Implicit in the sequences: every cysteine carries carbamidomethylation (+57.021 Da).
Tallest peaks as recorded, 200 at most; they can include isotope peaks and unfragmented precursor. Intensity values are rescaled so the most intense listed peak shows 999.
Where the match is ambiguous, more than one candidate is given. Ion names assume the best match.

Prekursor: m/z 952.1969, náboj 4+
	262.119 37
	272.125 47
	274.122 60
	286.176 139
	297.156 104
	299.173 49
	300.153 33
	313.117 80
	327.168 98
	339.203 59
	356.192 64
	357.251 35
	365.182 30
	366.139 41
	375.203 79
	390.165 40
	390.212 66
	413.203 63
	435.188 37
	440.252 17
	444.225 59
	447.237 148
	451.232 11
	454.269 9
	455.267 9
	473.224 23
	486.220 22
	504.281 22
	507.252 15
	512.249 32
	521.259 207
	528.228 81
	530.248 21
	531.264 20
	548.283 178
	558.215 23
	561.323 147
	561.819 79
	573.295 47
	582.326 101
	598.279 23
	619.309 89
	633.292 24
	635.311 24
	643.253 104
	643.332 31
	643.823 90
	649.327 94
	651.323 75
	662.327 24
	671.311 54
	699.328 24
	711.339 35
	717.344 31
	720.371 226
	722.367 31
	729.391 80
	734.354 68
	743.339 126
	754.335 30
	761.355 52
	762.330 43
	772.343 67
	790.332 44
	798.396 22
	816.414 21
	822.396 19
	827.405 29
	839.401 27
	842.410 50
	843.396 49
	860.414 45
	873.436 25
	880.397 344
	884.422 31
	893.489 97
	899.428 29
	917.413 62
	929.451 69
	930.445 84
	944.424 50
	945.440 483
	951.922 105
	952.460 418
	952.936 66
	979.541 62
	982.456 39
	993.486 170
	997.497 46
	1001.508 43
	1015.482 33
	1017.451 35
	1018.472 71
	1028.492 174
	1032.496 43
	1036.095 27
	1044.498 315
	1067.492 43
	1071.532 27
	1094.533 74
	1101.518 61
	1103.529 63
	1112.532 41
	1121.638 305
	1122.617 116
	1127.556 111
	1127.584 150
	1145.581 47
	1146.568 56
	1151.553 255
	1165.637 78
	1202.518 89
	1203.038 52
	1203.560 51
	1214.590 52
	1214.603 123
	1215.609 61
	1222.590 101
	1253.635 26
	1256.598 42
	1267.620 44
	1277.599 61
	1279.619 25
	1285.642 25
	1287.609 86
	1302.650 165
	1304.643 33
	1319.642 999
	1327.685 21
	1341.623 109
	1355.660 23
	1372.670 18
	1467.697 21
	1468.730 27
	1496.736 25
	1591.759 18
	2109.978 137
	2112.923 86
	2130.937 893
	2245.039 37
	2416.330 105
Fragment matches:
ion	m/z
y3	390.212
y4	447.237
y5	548.283
y6	649.327
y7	720.371
y8	880.397
y9	993.486
y10	1094.533
y11	1151.553
y12	1222.590
y13	1319.642
y19++	1017.451
y20	2130.937
y22++	1202.518
y24++	1287.609
b3	286.176
b5	454.269
b6	582.326
b7	729.391
b8	816.414
b11	1145.581
b20	2109.978
y5-NH3	531.264
y13-H2O++	651.323
y20-H2O	2112.923
b10-H2O	1028.492
b11-H2O	1127.584
b12-H2O	1214.603
b13-H2O	1285.642
CL internal	274.122
PAQ internal	297.156
PAGT internal	327.168
PTVD[Cation:Na] internal	435.188
PAGTL internal	440.252
PAQF internal	444.225
b12-H2O isotope	1215.609
Suggested sequence: LATPAQFSETVSAVCLPTVDDDFPAGTLCATTGWGK and a sodium ion in place of a proton (+21.982 Da), position not fixed by the fragments [highly likely]
Protein: Chymotrypsinogen B (Ctrb1, Q9CR35)
Measured neutral mass: 3804.758 Da

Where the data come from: The sample was prepared from Mus musculus. Conditions of this sample: strain: NOD; material: pancreatic islets. Digestion protease: trypsin. The data come from timsTOF. Where isotope peaks gave a fragment's charge, it was converted to its singly charged m/z.